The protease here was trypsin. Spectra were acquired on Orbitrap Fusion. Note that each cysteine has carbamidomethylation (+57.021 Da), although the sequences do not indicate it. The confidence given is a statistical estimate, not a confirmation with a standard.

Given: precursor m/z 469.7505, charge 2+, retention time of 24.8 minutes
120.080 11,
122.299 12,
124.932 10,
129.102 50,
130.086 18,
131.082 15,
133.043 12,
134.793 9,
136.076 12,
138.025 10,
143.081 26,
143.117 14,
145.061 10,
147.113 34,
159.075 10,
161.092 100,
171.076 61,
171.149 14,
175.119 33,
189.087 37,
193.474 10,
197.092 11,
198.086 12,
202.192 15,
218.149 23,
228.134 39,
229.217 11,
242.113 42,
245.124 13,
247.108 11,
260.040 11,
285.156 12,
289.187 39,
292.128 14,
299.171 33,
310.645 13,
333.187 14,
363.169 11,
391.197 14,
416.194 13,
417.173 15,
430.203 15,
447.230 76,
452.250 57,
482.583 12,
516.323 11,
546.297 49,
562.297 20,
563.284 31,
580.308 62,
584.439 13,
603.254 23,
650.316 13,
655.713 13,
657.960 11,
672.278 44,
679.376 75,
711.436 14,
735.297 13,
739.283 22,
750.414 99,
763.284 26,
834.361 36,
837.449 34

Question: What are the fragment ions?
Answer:
147.11,y1 +K
218.15,y2 +A
289.19,y3 +A
452.25,y4 +Y
580.31,y5 +Q
679.38,y6 +V
750.41,y7 +A
837.45,y8 +S
189.09,b2 +TS
650.32,b6
129.10,y1-H2O
130.09,y1-NH3
563.28,y5-NH3
171.08,b2-H2O
242.11,b3-H2O
161.09,a2
131.08,int. SA-CO
143.08,int. AA
159.08,int. SA
228.13,int. VQ
292.13,int. QY
299.17,int. AVQ
363.17,int. QYA
391.20,int. VQY
136.08,imm Y

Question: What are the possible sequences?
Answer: TSAVQYAAK (confident, 99%)

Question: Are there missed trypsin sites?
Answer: Zero missed sites.

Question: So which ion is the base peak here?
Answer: The peak at m/z 161.092 is the ion a2, which here means the first 2 residues (TS), charge 1+, minus CO.